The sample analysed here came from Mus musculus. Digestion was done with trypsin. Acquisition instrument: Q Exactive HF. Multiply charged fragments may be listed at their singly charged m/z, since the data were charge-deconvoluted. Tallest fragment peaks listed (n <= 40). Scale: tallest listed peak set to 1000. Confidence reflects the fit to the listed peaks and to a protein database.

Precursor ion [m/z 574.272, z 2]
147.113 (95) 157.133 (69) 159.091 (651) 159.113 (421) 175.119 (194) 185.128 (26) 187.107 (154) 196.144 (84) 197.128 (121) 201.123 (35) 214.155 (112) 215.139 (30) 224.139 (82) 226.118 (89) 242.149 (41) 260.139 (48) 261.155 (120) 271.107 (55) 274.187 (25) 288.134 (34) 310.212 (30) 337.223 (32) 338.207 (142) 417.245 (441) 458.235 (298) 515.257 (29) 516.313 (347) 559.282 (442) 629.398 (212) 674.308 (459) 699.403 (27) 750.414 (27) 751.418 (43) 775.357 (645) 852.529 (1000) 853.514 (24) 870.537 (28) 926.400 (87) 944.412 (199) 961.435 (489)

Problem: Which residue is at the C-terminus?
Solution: Residue: arginine (R).

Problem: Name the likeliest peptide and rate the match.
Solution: SVWTDTPADR (confident)

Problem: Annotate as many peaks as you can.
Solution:
159.091,immonium W
775.357,y7+
961.435,y8+
674.308,y6+
559.282,y5+
159.113,a2+
458.235,y4+
944.412,y8-NH3+
175.119,y1+
187.107,b2+
260.139,WT-CO internal
288.134,WT internal

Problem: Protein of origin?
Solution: GPALPP motifs-containing protein 1 (Gpalpp1, Q69ZC8), residues 227 to 236.

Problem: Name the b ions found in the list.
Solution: b2.